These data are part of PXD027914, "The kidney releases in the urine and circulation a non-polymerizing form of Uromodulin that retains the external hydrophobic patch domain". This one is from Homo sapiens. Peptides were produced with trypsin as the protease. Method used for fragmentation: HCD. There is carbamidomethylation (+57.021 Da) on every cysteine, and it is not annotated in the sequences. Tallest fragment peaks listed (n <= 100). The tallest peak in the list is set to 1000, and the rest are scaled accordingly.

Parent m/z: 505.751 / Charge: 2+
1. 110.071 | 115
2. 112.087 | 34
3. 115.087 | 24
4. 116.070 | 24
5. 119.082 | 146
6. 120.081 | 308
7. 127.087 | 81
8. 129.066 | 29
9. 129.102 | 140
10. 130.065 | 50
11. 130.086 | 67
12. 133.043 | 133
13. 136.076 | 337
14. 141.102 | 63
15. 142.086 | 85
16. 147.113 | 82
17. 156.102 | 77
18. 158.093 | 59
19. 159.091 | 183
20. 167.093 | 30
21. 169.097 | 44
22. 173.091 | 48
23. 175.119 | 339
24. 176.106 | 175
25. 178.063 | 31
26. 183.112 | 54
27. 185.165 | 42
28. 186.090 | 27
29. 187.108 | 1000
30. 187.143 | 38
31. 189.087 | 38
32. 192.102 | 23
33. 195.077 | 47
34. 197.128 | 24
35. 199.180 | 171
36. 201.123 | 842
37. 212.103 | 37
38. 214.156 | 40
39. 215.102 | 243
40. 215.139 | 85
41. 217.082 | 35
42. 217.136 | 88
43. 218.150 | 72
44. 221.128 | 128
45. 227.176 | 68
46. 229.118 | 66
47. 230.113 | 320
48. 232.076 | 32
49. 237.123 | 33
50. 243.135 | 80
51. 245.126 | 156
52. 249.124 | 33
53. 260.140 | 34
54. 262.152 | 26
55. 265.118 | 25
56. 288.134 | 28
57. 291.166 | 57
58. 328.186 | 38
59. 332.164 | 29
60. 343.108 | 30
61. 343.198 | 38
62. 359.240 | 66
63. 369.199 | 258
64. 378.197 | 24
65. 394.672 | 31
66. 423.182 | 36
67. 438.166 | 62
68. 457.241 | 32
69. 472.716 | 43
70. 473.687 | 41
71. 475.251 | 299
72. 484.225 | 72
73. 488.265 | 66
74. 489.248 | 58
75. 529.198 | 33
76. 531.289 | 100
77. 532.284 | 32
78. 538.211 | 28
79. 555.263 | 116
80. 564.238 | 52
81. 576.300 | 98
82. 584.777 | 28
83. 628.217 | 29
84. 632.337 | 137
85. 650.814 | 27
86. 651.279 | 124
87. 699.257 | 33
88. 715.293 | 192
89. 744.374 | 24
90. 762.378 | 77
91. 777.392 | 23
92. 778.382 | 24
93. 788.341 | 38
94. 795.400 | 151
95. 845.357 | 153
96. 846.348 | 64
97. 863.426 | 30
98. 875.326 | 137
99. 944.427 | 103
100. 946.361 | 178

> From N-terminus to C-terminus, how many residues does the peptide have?
The peptide is 9 residues long.

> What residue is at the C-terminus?
The residue is lysine (K).

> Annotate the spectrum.
147.113,y1
291.166,y3
378.197,y4
475.251,y5
576.300,y6
762.378,y7
863.426,y8
249.124,b2
129.102,y1-H2O
130.086,y1-NH3
187.108,y2-NH3
457.241,y5-H2O
744.374,y7-H2O
221.128,a2
120.081,imm. F
159.091,imm. W

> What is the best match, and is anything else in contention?
FTWTPSSGK - 99%

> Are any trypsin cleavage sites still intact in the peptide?
Count: 0.

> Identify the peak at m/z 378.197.
The signal at m/z 378.197 is annotated y4: the last 4 residues (SSGK), charge 1+.

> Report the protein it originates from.
Immunoglobulin alpha-2 heavy chain (P0DOX2), residues 262 to 270 (not unique: other genes encoding it, 2).